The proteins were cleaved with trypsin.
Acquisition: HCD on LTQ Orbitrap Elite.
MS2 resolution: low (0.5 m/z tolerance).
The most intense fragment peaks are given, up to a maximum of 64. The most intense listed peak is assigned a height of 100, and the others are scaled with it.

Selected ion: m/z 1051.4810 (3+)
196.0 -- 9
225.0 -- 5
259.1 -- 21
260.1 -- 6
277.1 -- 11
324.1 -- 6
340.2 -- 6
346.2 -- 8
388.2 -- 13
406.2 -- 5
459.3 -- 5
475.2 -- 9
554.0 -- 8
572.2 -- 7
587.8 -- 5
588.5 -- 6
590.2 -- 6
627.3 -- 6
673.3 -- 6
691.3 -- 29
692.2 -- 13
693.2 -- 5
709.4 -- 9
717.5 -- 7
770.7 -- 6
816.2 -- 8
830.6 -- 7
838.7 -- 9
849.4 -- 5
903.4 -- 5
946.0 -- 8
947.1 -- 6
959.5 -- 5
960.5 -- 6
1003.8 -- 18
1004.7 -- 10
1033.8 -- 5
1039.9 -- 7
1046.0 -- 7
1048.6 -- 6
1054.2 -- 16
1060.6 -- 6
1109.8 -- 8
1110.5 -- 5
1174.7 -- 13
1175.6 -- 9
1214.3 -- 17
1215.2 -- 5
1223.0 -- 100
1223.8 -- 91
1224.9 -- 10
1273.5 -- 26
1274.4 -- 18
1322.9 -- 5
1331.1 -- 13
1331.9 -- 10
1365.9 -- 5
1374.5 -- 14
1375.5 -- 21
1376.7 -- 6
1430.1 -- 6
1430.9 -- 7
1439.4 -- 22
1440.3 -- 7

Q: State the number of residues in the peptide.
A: 28 amino acid residues.

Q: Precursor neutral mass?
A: Computed: 3151.421 Da. Method: (m/z − 1.00728) × 3.

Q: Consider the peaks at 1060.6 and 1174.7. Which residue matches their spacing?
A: The gap amounts to 114.1; the matching residue is asparagine (N) at residue mass 114.0.

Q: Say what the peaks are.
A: b2-H2O 259.1; b2 277.1; y3 346.2; b3-H2O 388.2; b3 406.2; y4 459.3; b4-H2O 475.2; y10^2 587.8; y5 588.5; b5-H2O 590.2; b6-H2O 691.3; b6-H2O 13C 692.2; b6 709.4; y6 717.5; y7 830.6; y15^2 838.7; y17^2 946.0; y8 959.5; y18^2 1003.8; b9 1048.6; y9 1060.6; y20^2 1109.8; y10 1174.7; y10 13C 1175.6; y22^2 1223.0; y11 or y23^2 1273.5; y24^2 1331.1; y25^2 1374.5

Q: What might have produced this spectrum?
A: EM(ox)ESDTPEIVDSQGDETVNTEIEELKAK (0.99)

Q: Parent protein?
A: Protein GrpE (grpE, B8I306, Ruminiclostridium cellulolyticum), residues 25 to 52.